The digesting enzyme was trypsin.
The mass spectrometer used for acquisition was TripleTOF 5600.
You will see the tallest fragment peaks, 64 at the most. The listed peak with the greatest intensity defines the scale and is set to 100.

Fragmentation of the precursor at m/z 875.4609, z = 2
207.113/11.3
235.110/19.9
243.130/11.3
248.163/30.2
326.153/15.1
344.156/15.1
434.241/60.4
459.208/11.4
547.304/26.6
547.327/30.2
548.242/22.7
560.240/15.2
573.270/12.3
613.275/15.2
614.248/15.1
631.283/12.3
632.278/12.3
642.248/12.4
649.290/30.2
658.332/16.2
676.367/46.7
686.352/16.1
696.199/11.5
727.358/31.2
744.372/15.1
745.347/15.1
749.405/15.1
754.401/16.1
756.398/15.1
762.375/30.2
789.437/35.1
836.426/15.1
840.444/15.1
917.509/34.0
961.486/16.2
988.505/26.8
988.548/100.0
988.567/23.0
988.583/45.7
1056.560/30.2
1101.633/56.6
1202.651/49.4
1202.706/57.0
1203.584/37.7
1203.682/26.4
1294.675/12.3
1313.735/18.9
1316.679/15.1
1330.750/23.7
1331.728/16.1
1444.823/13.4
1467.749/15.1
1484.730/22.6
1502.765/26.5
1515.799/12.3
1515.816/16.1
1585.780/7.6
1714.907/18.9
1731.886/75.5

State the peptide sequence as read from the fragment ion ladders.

Precursor m/z 875.4609 at 2+ works out to 1748.907 Da neutral mass.

y ions read from the C-terminal end; the starting point is water plus a proton (19.018):
y2 248.163: +229.145 = maybe K + T; order not shown
y3 434.241: +186.078 = W
y4 547.327: +113.086 = L/I
y5 676.367: +129.040 = E
y6 789.437: +113.070 = L/I
y7 917.509: +128.072 = Q
y8 988.548: +71.039 = A
y9 1101.633: +113.085 = L/I
y11 1330.750: +229.117 = maybe Q + T; order not shown
y13 1515.816: +185.066 = maybe A + N, or G + Q; order not shown
Difference between MH+ and the last y ion: 234.10 = maybe A + Y, or F + S, or H + P; order not shown

b ions in order from the N-terminus, measured from a proton (1.007):
b2 235.110: +234.103 = maybe A + Y, or F + S, or H + P; order not shown
b 548.242: +313.132 = a stretch that the mass alone does not identify
b 649.290: +101.048 = T
b 762.375: +113.085 = L/I
b 961.486: +199.111 = maybe A + Q; order not shown
b 1316.679: +355.193 = a stretch that the mass alone does not identify
b 1502.765: +186.086 = W
From the final b ion to the full peptide (MH+, water subtracted): 229.14 = maybe K + T; order not shown

b 548.242 plus y 1330.750 differs from the neutral mass plus two protons by 128.07 = Q

From these steps alone: [234.103][185.066]QTLAQLELW[229.145]. Read L as L or I.

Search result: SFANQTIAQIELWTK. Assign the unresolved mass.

234.103: SF, 234.100 by calculation
185.066: AN, 185.080 by calculation
229.145: TK, 229.143 by calculation
The whole peptide comes to 1748.910 Da, against 1748.907 measured.

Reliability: 99%
Peaks accounted for:
a2 207.113
b2 235.110
internal IE 243.130
y2 248.163
internal NQT 344.156
y3 434.241
y4 547.327
b5 548.242
b6-H2O 631.283
b6-NH3 632.278
b6 649.290
y5-H2O 658.332
y5 676.367
b7-H2O 744.372
b7-NH3 745.347
y13-H2O²⁺ 749.405
b7 762.375
y6 789.437
y7 917.509
b9 961.486
y8 988.548
b10-H2O 1056.560
y9 1101.633
y10 1202.651
b11 1203.584
y11-NH3 1313.735
b12 1316.679
y11 1330.750
y12 1444.823
b13-H2O 1484.730
b13 1502.765
y13 1515.816
b14-H2O 1585.780